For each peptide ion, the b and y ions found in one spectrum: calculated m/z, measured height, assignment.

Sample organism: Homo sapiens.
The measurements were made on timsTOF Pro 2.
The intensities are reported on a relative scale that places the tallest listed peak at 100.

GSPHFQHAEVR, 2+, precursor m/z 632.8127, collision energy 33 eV
<pre>
[474.27, 100] (y4)
[526.24, 39] (b5)
[611.33, 35] (y5)
[862.40, 30] (b8)
[886.45, 18] (y7)
[1023.51, 61] (y8)
[1090.51, 57] (b10)
</pre>

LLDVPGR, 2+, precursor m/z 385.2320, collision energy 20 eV
<pre>
[227.18, 15] (b2)
[342.20, 12] (b3)
[428.26, 16] (y4)
[543.29, 100] (y5)
[595.34, 13] (b6)
[656.37, 38] (y6)
</pre>

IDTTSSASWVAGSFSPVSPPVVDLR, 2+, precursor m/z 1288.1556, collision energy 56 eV
<pre>
[403.23, 60] (y3)
[605.28, 100] (b6)
[676.31, 20] (b7)
[763.35, 73] (b8)
[795.47, 91] (y7)
[1048.49, 99] (b10)
[1078.63, 99] (y10)
[1497.69, 30] (b15)
</pre>